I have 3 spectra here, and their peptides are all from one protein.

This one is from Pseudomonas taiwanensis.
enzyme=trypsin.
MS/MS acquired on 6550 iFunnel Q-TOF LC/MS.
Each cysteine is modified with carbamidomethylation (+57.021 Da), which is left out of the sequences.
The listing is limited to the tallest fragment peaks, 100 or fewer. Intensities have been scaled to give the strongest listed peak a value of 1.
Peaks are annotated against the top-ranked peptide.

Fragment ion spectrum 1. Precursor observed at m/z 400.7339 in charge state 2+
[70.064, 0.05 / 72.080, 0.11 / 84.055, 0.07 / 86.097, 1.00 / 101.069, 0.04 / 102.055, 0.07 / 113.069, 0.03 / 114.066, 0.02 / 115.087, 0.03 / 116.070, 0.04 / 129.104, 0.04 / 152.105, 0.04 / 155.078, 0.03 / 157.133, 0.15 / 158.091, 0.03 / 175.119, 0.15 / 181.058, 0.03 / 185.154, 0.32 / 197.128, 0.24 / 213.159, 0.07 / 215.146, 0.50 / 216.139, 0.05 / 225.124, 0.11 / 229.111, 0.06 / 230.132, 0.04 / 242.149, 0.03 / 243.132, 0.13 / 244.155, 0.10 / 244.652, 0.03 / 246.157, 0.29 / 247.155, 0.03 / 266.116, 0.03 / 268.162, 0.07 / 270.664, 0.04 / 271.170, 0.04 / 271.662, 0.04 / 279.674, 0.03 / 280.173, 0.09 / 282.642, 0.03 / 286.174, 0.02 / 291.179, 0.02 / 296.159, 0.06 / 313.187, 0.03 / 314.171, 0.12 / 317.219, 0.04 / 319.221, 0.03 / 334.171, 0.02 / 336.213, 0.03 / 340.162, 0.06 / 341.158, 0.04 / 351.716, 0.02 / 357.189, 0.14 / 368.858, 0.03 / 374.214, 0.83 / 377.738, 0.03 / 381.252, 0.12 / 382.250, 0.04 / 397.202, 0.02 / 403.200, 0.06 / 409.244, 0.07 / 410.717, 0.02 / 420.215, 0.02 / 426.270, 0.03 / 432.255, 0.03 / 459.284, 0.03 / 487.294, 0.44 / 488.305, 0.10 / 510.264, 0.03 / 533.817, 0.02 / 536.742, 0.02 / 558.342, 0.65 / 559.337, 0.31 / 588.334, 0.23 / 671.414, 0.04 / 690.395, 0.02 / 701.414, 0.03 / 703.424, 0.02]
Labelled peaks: immonium L/I at 86.10; a1+ at 102.06; y1-NH3+ at 158.09; y1+ at 175.12; b2-H2O+ at 225.12; internal LQ at 242.15; b2+ at 243.13; y4++ at 244.16; y2+ at 246.16; y5++ at 279.67; a3+ at 286.17; b3-H2O+ at 296.16; internal ALQ at 313.19; b3+ at 314.17; y6++ at 336.21; y3-NH3+ at 357.19; y3+ at 374.21; b4-H2O+ at 409.24; internal LALQ at 426.27; y4+ at 487.29; y5+ at 558.34; y6+ at 671.41
Peptide matches:
1) ELALQAR (99%)

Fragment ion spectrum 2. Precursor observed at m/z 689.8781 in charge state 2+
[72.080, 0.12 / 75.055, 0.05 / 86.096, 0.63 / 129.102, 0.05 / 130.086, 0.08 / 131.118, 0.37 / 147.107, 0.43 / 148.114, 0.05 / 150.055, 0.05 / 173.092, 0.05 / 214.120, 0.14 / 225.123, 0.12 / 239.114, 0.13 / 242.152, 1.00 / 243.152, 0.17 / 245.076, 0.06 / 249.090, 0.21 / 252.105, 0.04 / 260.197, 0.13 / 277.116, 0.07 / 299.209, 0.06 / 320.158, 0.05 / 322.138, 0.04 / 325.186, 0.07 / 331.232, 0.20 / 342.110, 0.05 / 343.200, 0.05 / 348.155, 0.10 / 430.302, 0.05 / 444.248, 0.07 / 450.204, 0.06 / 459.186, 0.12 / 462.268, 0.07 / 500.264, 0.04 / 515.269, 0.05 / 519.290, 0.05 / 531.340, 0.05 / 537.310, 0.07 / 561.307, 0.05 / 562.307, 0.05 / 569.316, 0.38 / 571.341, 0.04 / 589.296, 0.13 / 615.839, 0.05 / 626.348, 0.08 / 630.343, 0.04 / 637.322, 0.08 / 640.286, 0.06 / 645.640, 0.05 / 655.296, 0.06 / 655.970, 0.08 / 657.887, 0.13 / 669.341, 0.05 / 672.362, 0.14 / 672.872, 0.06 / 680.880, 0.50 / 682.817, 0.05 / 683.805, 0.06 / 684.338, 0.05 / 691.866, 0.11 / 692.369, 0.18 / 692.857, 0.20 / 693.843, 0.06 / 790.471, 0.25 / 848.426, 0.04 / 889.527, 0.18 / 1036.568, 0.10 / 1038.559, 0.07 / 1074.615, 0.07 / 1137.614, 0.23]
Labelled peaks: immonium V at 72.08; immonium L/I at 86.10; y1-H2O+ at 129.10; y1-NH3+ at 130.09; b2-NH3+ at 225.12; b2+ at 242.15; internal TM[Oxidation] at 249.09; y2+ at 260.20; b3-H2O+ at 325.19; y3+ at 331.23; b3+ at 343.20; y4+ at 430.30; y5+ at 531.34; y11-CH4SO++ at 537.31; a5+ at 561.31; y11++ at 569.32; b5+ at 589.30; b6-CH4SO+ at 626.35; prec-CH4SO++ at 657.89; prec-H2O++ at 680.88; y8+ at 790.47; b8+ at 848.43; y9+ at 889.53; y10+ at 1036.57; y11+ at 1137.61
Peptide matches:
1) LQTM[Oxidation]VTGTTVAIK (99%)

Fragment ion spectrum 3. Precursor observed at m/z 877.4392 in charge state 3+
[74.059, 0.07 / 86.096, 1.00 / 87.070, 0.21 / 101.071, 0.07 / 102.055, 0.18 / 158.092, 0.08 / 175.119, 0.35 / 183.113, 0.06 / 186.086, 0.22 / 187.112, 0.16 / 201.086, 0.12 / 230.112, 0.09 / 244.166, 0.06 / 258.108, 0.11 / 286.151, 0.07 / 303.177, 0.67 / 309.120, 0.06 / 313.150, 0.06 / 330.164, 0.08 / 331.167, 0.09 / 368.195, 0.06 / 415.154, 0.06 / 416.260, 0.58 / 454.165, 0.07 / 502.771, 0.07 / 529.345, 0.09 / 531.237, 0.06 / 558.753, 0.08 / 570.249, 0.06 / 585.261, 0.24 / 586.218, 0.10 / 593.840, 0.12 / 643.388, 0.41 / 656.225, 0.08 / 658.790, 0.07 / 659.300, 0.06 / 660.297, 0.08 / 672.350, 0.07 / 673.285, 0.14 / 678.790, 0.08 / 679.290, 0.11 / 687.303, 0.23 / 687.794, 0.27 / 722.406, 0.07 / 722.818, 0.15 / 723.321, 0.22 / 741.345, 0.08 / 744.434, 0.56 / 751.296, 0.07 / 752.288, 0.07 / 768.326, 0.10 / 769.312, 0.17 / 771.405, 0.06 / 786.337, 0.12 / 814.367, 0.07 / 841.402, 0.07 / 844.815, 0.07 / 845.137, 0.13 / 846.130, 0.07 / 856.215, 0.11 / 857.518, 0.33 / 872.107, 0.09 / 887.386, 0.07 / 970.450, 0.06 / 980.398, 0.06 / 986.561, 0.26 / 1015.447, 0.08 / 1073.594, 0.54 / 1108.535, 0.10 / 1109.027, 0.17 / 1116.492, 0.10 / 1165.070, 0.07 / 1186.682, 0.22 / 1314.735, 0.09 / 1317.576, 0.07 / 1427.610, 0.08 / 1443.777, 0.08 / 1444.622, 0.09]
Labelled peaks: immonium T at 74.06; immonium L/I at 86.10; immonium Q at 101.07; immonium E at 102.06; a2+ at 158.09; y1+ at 175.12; b2+ at 186.09; internal AE at 201.09; internal TQ at 230.11; internal AEG at 258.11; y2-NH3+ at 286.15; y2+ at 303.18; internal LSE at 330.16; b4+ at 415.15; y3+ at 416.26; b5-H2O+ at 454.17; y4+ at 529.35; b6+ at 586.22; y10++ at 593.84; y5+ at 643.39; b7-NH3+ at 656.23; y6+ at 744.43; b8-H2O+ at 768.33; b8-NH3+ at 769.31; b8+ at 786.34; y7+ at 857.52; b9+ at 887.39; y8+ at 986.56; b10+ at 1015.45; y9+ at 1073.59; b11+ at 1116.49; y10+ at 1186.68; y12+ at 1314.74; b15-NH3+ at 1427.61; y13+ at 1443.78; b15+ at 1444.62
Peptide matches:
1) NANDGNSITQTAEGALSEITNILQR (99%)

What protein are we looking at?
Flagellin (HU747_17445, A0ABR6VA29).

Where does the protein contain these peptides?
LQTMVTGTTVAIK (54-66), NANDGNSITQTAEGALSEITNILQR (67-91), ELALQAR (94-100).

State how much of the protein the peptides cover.
45/284 residues (16%).